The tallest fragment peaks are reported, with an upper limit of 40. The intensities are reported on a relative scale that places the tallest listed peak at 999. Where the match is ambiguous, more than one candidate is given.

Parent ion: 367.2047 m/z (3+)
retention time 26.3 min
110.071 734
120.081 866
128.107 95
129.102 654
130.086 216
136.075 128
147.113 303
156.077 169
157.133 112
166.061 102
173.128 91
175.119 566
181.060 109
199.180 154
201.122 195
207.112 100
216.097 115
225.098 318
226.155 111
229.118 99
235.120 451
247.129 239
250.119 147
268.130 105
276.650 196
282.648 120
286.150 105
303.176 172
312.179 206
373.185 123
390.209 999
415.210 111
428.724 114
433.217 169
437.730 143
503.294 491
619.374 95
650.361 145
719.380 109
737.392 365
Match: KPHSFLSQR
Probability: 0.99
Precursor mass error: -1.0 ppm
Observed mass: 1098.592 Da
Order taken from the database: K1-P2
Peak annotations:
H immonium: 110.071
F immonium: 120.081
int LS-CO: 173.128
y1: 175.119
int LS: 201.122
int SQ: 216.097
int HS: 225.098
b2: 226.155
int PH: 235.120
y2-NH3: 286.150
y2: 303.176
y3-NH3: 373.185
y3: 390.209
y7-H2O^2+: 428.724
b4-NH3: 433.217
y7^2+: 437.730
y4: 503.294
y5: 650.361
y6-H2O: 719.380
y6: 737.392

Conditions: The sample: run type: standard. Fragmentation: HCD. These are synthetic peptides, not a digest.